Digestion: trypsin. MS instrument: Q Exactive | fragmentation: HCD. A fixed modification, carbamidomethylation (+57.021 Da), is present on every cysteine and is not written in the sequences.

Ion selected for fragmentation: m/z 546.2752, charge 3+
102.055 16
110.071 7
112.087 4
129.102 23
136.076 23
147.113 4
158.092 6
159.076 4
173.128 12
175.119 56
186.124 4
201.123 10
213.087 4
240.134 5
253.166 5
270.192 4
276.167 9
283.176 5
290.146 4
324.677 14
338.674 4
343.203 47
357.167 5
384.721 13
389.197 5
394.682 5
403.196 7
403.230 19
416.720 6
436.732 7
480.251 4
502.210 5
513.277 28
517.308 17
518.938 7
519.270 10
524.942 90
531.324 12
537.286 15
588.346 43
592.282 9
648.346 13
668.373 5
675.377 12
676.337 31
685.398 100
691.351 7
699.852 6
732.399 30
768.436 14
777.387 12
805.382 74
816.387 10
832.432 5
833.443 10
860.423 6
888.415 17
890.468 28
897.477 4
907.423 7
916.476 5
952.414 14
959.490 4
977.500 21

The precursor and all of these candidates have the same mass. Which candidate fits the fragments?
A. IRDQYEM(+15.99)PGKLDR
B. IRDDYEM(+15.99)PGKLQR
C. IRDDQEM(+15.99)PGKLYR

The answer is IRDQYEM(+15.99)PGKLDR, option A. Matches among the b and y ions: 16 for A, 2 for B and 2 for C.

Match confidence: very strong
Peak identities: y1 at 175.119, y2 at 290.146, y3 at 403.230, y4 at 531.324, y5 at 588.346, y6 at 685.398, y6^2+ at 343.203, y7 at 832.432, y7^2+ at 416.720, b2 at 270.192, b4 at 513.277, b5 at 676.337, b5^2+ at 338.674, b6 at 805.382, b6^2+ at 403.196, b7 at 952.414, y1-17 at 158.092, y6-17 at 668.373, y7-64 at 768.436, y7-64^2+ at 384.721, y8-64 at 897.477, b2-17 at 253.166, b6-17^2+ at 394.682, b7-64 at 888.415, a5 at 648.346, a6 at 777.387, precursor-64^3+ at 524.942, int(GK) at 186.124, int(PGK) at 283.176, Imm-E at 102.055, Imm-R-17 at 112.087, Imm-Y at 136.076
Probable second peptide in the scan: LSGTGSAGATIR, 2+, precursor 545.80. Ions: b2 at 201.123, y5 at 517.308, y7 at 675.377, y8 at 732.399, y9 at 833.443, y10 at 890.468, b11 at 916.476, y11 at 977.500